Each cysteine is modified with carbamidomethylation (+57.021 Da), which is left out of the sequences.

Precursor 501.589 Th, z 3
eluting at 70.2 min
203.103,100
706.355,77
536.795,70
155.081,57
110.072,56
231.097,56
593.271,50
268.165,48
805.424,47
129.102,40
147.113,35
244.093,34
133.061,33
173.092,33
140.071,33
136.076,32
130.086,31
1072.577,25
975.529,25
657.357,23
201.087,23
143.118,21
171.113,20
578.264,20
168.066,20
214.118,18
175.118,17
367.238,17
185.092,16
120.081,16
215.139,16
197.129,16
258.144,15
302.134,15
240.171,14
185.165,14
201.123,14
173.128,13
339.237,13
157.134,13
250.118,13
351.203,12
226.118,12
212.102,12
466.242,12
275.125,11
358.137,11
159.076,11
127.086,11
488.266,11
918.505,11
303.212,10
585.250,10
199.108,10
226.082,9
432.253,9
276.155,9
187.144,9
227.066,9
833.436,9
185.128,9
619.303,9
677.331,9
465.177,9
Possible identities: no reliable match
Measured neutral mass: 1501.745 Da

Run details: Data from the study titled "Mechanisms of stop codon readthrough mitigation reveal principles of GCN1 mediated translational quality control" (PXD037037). Organisms in this study: Caenorhabditis elegans and Homo sapiens. Cleaved with trypsin. Tandem mass spectra were obtained on Q Exactive HF by means of HCD fragmentation.